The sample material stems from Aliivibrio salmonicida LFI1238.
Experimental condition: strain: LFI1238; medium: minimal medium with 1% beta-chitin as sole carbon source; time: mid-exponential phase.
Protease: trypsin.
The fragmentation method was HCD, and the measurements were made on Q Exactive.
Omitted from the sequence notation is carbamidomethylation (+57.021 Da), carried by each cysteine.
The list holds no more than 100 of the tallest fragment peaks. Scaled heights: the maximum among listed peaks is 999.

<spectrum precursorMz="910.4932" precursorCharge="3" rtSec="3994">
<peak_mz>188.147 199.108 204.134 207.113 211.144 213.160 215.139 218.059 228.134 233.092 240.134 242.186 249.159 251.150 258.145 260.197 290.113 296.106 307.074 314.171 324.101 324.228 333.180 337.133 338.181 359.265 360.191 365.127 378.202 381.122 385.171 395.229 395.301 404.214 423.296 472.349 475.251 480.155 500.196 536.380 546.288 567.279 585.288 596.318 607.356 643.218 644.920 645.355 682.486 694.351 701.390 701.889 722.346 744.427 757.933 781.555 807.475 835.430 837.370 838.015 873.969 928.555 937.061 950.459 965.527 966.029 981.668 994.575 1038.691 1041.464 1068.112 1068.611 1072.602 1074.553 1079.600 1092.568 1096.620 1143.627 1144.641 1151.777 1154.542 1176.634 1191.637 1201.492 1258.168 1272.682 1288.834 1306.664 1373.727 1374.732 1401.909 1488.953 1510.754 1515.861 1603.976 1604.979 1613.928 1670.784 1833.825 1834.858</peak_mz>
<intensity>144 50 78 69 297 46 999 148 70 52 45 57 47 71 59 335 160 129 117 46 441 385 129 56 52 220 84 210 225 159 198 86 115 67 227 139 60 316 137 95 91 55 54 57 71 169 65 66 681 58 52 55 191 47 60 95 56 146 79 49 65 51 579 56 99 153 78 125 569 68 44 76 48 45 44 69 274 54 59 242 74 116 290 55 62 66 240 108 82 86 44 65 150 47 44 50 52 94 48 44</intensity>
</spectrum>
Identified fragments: 260.197 [y2 +LK], 359.265 [y3 +V], 472.349 [y4 +L], 682.486 [y6 +PL], 781.555 [y7 +V], 981.668 [y9 +SL], 1038.691 [y10 +G], 1151.777 [y11 +I], 1288.834 [y12 +H], 644.920 [y12(2+)], 1401.909 [y13 +L], 1488.953 [y14 +S], 1603.976 [y15 +D], 838.015 [y16(2+) +A], 937.061 [y18(2+) +PT], 994.575 [y19(2+) +D], 1068.112 [y20(2+) +F], 1096.620 [y21(2+) +G], 1176.634 [y22(2+) +C], 1258.168 [y23(2+) +Y], 215.139 [b2 +TL], 378.202 [b3 +Y], 242.186 [y2-H2O], 928.555 [y18-NH3(2+)], 360.191 [b3-H2O], 199.108 [internal-PT], 211.144 [internal-PL], 213.160 [internal-LV], 218.059 [internal-CG], 240.134 [internal-IGS-H2O], 251.150 [internal-LH], 258.145 [internal-IGS], 296.106 [internal-YC-CO], 324.101 [internal-YC], 324.228 [internal-PLL], 338.181 [internal-SLH], 365.127 [internal-CGF], 381.122 [internal-YCG], 385.171 [internal-DPTA], 423.296 [internal-LVPL], 480.155 [internal-CGFD], 536.380 [internal-PLLVL], 585.288 [internal-PTADSL], 1068.611 [y20(2+)+i], 1604.979 [y15+i]
Possible peptides:
#1 TLYCGFDPTADSLHIGSLVPLLVLK - 99%
Mods: only the fixed ones | Error: +2.5 ppm | Explained intensity: 65% | Backbone bonds with an ion: 19 of 24 | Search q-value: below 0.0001 | Source protein: Tyrosine--tRNA ligase (tyrS, B6EHW3) | Precursor neutral mass: 2728.458 Da | Residues the ladder does not order: T1-L2, P8-T9, S17-L18, P20-L21, L24-K25
Another precursor seems to contribute: LAESGLNIIAATSLTEAAEKVVAAAEGK, 3+, precursor 909.83. Ions: 204.134 [y2], 314.171 [b3], 404.214 [y4], 475.251 [y5], 546.288 [y6], 645.355 [y7], 744.427 [y8], 1072.602 [y11], 1272.682 [y13], 1373.727 [y14]